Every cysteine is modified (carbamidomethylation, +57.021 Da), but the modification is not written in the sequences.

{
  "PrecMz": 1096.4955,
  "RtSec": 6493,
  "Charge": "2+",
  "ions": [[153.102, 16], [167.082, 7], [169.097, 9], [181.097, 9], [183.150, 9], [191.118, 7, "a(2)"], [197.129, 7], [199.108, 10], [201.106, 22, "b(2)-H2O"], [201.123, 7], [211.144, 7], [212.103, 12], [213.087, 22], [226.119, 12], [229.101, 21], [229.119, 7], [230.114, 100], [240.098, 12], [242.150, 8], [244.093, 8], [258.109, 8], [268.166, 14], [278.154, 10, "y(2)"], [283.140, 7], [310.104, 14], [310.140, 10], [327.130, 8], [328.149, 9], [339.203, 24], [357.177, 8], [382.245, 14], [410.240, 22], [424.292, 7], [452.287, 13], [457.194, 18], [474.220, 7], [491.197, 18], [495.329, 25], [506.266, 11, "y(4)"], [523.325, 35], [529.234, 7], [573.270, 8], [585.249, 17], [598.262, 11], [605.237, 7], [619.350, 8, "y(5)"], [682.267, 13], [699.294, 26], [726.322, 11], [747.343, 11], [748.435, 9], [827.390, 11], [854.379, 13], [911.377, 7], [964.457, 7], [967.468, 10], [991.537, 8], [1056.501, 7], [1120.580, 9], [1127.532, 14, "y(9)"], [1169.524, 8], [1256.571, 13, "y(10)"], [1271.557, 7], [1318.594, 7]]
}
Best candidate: AFPMFDNIEYTEDIEVMK
Conf.: 90%
Other candidates: n/a
Precursor error: -4.1 ppm; Intensity explained: 10%; Bond coverage: 5 of 17; Protein: Probable malate:quinone oxidoreductase 2 (mqo2, P65424); Position in protein: 137-154; Organism: Staphylococcus aureus; Precursor neutral mass: 2190.976 Da; Order not fixed by the main ion series: A1-I8, Y10-D13, E15-V16, M17-K18

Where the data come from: organism=Staphylococcus aureus. Conditions of this sample: strain: SA191REV (sequence type 239); material: cells; medium: LB. Cleaved with trypsin. What were the spectra measured on? Q Exactive HF.